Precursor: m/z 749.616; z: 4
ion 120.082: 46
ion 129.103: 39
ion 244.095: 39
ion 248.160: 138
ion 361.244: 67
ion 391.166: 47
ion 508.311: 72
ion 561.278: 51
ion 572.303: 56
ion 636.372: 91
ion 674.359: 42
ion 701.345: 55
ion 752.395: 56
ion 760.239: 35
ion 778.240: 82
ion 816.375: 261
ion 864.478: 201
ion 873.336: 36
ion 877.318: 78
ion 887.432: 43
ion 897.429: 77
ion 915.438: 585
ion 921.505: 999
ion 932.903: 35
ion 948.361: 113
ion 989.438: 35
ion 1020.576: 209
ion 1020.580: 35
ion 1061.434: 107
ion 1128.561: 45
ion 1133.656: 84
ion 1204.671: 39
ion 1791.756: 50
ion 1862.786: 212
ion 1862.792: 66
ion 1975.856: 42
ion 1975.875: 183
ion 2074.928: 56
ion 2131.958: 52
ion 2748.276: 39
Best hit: KQESVEDVPC(gsh)GNTVALVGLDQFITK (80%); alternatively another sequence or form (20%)
Measured neutral mass: 2994.435 Da
Ions assigned: [(120.082, "immonium F"), (129.103, "y1-H2O"), (248.160, "y2"), (361.244, "y3"), (508.311, "y4"), (572.303, "b5"), (636.372, "y5"), (701.345, "b6"), (816.375, "b7"), (864.478, "y7"), (877.318, "internal PC(gsh)GNTV"), (897.429, "b8-H2O"), (915.438, "b8"), (921.505, "y8"), (1020.576, "y9"), (1133.656, "y10"), (1791.756, "b14"), (1862.792, "b15"), (1975.875, "b16"), (2074.928, "b17"), (2131.958, "b18"), (2748.276, "b23")]

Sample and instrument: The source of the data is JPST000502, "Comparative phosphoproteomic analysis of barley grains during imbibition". The study asks how after-ripening, which reduces grain dormancy, changes phosphosignaling in barley embryos during water imbibition. Freshly harvested and after-ripened half-grains were imbibed for 0, 1, 3 and 10 h, and the phosphoproteomes of the dissected embryos were compared. Experimental condition: organism: Hordeum vulgare; strain: Golden Promise; material: embryo; extract: phosphopeptide enrichment (HAMMOC, titania). Digestion protease: trypsin. Instrument | TripleTOF 5600.